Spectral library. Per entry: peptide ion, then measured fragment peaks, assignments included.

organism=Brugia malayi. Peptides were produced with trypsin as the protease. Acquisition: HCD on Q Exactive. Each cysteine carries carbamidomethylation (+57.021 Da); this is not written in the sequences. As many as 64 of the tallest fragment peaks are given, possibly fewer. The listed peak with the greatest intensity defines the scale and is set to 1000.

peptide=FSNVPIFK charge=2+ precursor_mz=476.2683
MZ 103.055 INT 71; MZ 110.072 INT 13
MZ 120.081 INT 1000 "immonium F"; MZ 129.102 INT 89 "y1-H2O"
MZ 130.086 INT 45 "y1-NH3"; MZ 136.076 INT 27
MZ 147.113 INT 79 "y1"; MZ 157.061 INT 10
MZ 159.091 INT 18; MZ 162.091 INT 72
MZ 169.097 INT 11; MZ 183.149 INT 146 "internal PI-CO"
MZ 186.124 INT 35 "internal NV-CO"; MZ 189.102 INT 11
MZ 197.128 INT 13 "internal VP"; MZ 202.082 INT 72 "internal SN"
MZ 207.113 INT 96 "a2"; MZ 211.144 INT 100 "internal PI"
MZ 214.118 INT 13 "internal NV"; MZ 217.097 INT 12 "b2-H2O"
MZ 235.107 INT 38 "b2"; MZ 256.129 INT 13
MZ 267.149 INT 22; MZ 276.170 INT 29 "y2-H2O"
MZ 294.181 INT 152 "y2"; MZ 301.150 INT 14 "internal SNV"
MZ 331.140 INT 14 "b3-H2O"; MZ 349.150 INT 18 "b3"
MZ 358.212 INT 31 "internal PIF"; MZ 407.265 INT 16 "y3"
MZ 420.227 INT 11; MZ 504.317 INT 170 "y4"
MZ 603.386 INT 22 "y5"; MZ 717.428 INT 58 "y6"
MZ 804.460 INT 65 "y7"
Confidence: firm

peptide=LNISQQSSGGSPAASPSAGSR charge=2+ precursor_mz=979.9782
MZ 101.071 INT 160 "immonium Q"; MZ 128.082 INT 71
MZ 129.066 INT 129 "internal AG"; MZ 129.102 INT 96
MZ 130.086 INT 82; MZ 136.075 INT 153
MZ 141.102 INT 170 "internal PA-CO"; MZ 147.112 INT 120
MZ 158.092 INT 103 "y1-NH3"; MZ 159.100 INT 77
MZ 167.081 INT 82 "internal SP-H2O"; MZ 169.097 INT 104 "internal PA"
MZ 175.118 INT 326 "y1"; MZ 181.060 INT 91
MZ 183.112 INT 337 "internal IS-H2O"; MZ 185.092 INT 131 "internal SP"
MZ 187.144 INT 136; MZ 198.087 INT 107 "internal SQ-H2O"
MZ 199.071 INT 76; MZ 200.139 INT 157 "a2"
MZ 201.123 INT 137 "internal IS"; MZ 210.123 INT 77 "b2-H2O"
MZ 211.107 INT 256 "b2-NH3"; MZ 212.102 INT 85
MZ 216.097 INT 239 "internal SQ"; MZ 228.134 INT 959 "b2"
MZ 238.118 INT 107 "internal SPA-H2O"; MZ 240.134 INT 99 "internal PAA"
MZ 256.129 INT 76 "internal SPA"; MZ 280.128 INT 72
MZ 311.170 INT 81; MZ 315.165 INT 84 "internal NIS"
MZ 319.171 INT 176 "y3"; MZ 327.129 INT 86
MZ 341.217 INT 135 "b3"; MZ 373.182 INT 89 "y4-NH3"
MZ 390.207 INT 87 "y4"; MZ 410.238 INT 75 "b4-H2O"
MZ 411.222 INT 92 "b4-NH3"; MZ 425.212 INT 81
MZ 428.248 INT 97 "b4"; MZ 557.267 INT 81 "y6-NH3"
MZ 574.293 INT 1000 "y6"; MZ 630.308 INT 80
MZ 643.313 INT 222 "y7-H2O"; MZ 661.324 INT 618 "y7"
MZ 684.363 INT 99 "b6"; MZ 732.359 INT 262 "y8"
MZ 807.419 INT 121; MZ 808.354 INT 174
MZ 809.872 INT 113 "y18^2+"; MZ 892.886 INT 72
MZ 900.450 INT 850 "y10"; MZ 970.968 INT 188 "prec-H2O^2+"
MZ 987.478 INT 200 "y11"; MZ 1041.489 INT 84 "b11-H2O"
MZ 1044.506 INT 117 "y12"; MZ 1059.496 INT 111 "b11"
MZ 1101.524 INT 329 "y13"; MZ 1188.558 INT 235 "y14"
MZ 1275.589 INT 363 "y15"; MZ 1298.625 INT 110 "b14"
MZ 1385.646 INT 177 "b15"; MZ 1403.635 INT 202 "y16"
Confidence: firm

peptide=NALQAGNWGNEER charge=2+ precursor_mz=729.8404
MZ 101.071 INT 135 "immonium Q"; MZ 110.071 INT 60
MZ 112.087 INT 51 "immonium R-NH3"; MZ 113.071 INT 151
MZ 115.050 INT 65; MZ 116.071 INT 66
MZ 120.081 INT 212; MZ 127.050 INT 66
MZ 129.066 INT 59 "internal AG"; MZ 130.065 INT 122
MZ 131.118 INT 112; MZ 136.075 INT 63
MZ 141.065 INT 278; MZ 155.081 INT 73
MZ 157.133 INT 113 "internal AL-CO"; MZ 158.092 INT 1000 "a2"
MZ 159.091 INT 273 "immonium W"; MZ 159.112 INT 49
MZ 167.118 INT 48; MZ 172.071 INT 105 "internal GN"
MZ 175.118 INT 384 "y1"; MZ 183.076 INT 67
MZ 185.128 INT 81 "internal AL"; MZ 186.087 INT 760 "b2"
MZ 194.128 INT 98; MZ 199.071 INT 47
MZ 200.102 INT 71 "internal QA"; MZ 207.112 INT 57
MZ 225.123 INT 63; MZ 240.133 INT 308
MZ 242.149 INT 225 "internal LQ"; MZ 243.108 INT 60 "internal AGN"
MZ 244.092 INT 85 "internal NE"; MZ 254.149 INT 76
MZ 269.123 INT 71; MZ 271.176 INT 101 "a3"
MZ 281.160 INT 163 "b3-H2O"; MZ 282.144 INT 240 "b3-NH3"
MZ 287.134 INT 53 "y2-NH3"; MZ 299.170 INT 796 "b3"
MZ 304.161 INT 290 "y2"; MZ 313.186 INT 80 "internal ALQ"
MZ 316.197 INT 52; MZ 323.170 INT 86
MZ 338.181 INT 120; MZ 427.229 INT 96 "b4"
MZ 433.203 INT 66 "y3"; MZ 498.266 INT 127 "b5"
MZ 547.246 INT 83 "y4"; MZ 571.750 INT 86 "y10-H2O^2+"
MZ 580.755 INT 53 "y10^2+"; MZ 604.267 INT 447 "y5"
MZ 637.298 INT 124 "y11^2+"; MZ 721.326 INT 133 "prec-NH3^2+"
MZ 790.345 INT 271 "y6"; MZ 904.388 INT 158 "y7"
MZ 944.384 INT 55 "y8-NH3"; MZ 961.409 INT 745 "y8"
MZ 1015.422 INT 63 "y9-NH3"; MZ 1032.447 INT 913 "y9"
MZ 1142.496 INT 55 "y10-H2O"; MZ 1143.482 INT 189 "y10-NH3"
MZ 1160.505 INT 513 "y10"; MZ 1273.591 INT 95 "y11"
Confidence: firm